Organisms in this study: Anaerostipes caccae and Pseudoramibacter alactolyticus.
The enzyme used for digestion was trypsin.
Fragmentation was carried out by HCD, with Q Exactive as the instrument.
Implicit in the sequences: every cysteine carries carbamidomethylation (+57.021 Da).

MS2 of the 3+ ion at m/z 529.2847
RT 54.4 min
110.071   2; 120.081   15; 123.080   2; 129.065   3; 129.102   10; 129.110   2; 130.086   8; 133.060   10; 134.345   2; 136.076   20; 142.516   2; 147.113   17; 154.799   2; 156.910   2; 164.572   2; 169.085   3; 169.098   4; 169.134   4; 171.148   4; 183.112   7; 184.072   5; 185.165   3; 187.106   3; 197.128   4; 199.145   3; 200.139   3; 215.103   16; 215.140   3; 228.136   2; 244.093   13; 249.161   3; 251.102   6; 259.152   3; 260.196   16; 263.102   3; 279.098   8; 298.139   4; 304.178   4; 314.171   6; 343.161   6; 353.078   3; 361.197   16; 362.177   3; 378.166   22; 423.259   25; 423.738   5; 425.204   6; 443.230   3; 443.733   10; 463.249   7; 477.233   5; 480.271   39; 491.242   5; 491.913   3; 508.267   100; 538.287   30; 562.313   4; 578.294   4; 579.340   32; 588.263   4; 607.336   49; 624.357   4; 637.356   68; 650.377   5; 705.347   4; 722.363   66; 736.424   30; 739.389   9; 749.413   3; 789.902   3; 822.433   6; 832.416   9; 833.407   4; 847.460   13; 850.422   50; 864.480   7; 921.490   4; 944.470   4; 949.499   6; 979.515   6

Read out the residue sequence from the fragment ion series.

For precursor m/z 529.2847 and charge 3+: neutral mass 1584.832 Da.

The y series is read from the C-terminus and starts from water plus a proton (19.018):
y1 147.113: +128.095 = K
y2 260.196: +113.083 = L/I
y3 423.259: +163.063 = Y
y4 538.287: +115.028 = D
y5 637.356: +99.069 = V
y6 736.424: +99.068 = V
y7 864.480: +128.056 = Q
y8 979.515: +115.035 = D
From the last y ion up to MH+: 606.32 = an unassigned stretch

b series, read from the N-terminus, starting from a proton (1.007):
b2 304.178: +303.171 = a gap (could be F + R, in either order)
b3 361.197: +57.019 = G
b4 508.267: +147.070 = F
b5 607.336: +99.069 = V
b6 722.363: +115.027 = D
b7 850.422: +128.059 = Q

Combined: <gap 303.171>GFVDQVVDYLK. These steps give only the mass of each gap. L is written for L/I.

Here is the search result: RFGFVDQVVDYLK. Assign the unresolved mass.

The gap of 303.171 is RF, calculated 303.170.
Peptide mass: 1584.830 Da (calculated).

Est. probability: 0.99
Peak identities: y1 at 147.113; y2 at 260.196; y3 at 423.259; y4 at 538.287; y5 at 637.356; y6 at 736.424; y7 at 864.480; y8 at 979.515; b2 at 304.178; b3 at 361.197; b4 at 508.267; b5 at 607.336; b6 at 722.363; b7 at 850.422; y1-H2O at 129.102; y1-NH3 at 130.086; y7-NH3 at 847.460; y7-H2O++ at 423.738; b4-NH3 at 491.242; b7-H2O at 832.416; a4 at 480.271; a5 at 579.340; int. VV-CO at 171.148; int. VD-CO at 187.106; int. VV at 199.145; int. QV-CO at 200.139; int. VD at 215.103; int. QV at 228.136; int. DQ at 244.093; int. DY-CO at 251.102; int. DY at 279.098; int. VVD at 314.171; int. VDQ at 343.161; int. VDY at 378.166; int. VVDY at 477.233; F immonium at 120.081; Y immonium at 136.076